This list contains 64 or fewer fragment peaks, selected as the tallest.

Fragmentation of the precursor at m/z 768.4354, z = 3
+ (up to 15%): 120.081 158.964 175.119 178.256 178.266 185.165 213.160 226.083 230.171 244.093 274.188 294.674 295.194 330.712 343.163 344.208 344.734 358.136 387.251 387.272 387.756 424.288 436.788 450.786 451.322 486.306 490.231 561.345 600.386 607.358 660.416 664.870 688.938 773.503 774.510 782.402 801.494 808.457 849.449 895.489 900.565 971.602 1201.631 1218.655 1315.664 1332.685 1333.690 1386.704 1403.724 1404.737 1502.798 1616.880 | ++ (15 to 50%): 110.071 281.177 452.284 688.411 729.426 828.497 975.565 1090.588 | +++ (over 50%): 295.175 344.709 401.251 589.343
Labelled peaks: 110.07 imm(H); 120.08 imm(F); 175.12 y1; 185.17 VL-CO internal; 213.16 VL internal; 244.09 QD internal; 274.19 y2; 295.18 b2(2+); 343.16 VEN internal; 344.71 b3(2+); 358.14 NQD internal; 387.27 y3; 401.25 b4(2+); 424.29 a1; 450.79 b5(2+); 452.28 b1; 486.31 b6(2+); 490.23 QDFV internal; 561.35 a2; 589.34 b2; 600.39 y5; 607.36 b8(2+); 660.42 a3; 664.87 b9(2+); 688.41 b3; 729.43 y6; 773.50 a4; 774.51 a4+i; 801.49 b4; 828.50 y7; 900.57 b5; 971.60 b6; 975.57 y8; 1090.59 y9; 1201.63 y10-NH3; 1218.66 y10; 1315.66 y11-NH3; 1332.69 y11; 1333.69 y11+i; 1386.70 y12-NH3; 1403.72 y12; 1404.74 y12+i; 1502.80 y13
Interpretation: [+304.2071]-FHVLVANQDFVENVLVR (0.99)
PTMs: a TMTpro tag on the N-terminus | Chemical formula: C100[13C]7H168N26[15N]2O28 | Calculated mass: 2302.2758 Da | Intensity explained: 84% | Bond coverage: 15 of 16 | Protein's organism: Mus musculus | Precursor neutral mass: 2302.284 Da

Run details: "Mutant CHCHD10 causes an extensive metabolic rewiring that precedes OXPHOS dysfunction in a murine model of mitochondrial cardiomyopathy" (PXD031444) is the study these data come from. The sample was obtained from Mus musculus. Conditions of this sample: material: heart. The digestion used trypsin. Data were collected with HCD fragmentation on Orbitrap Fusion Lumos.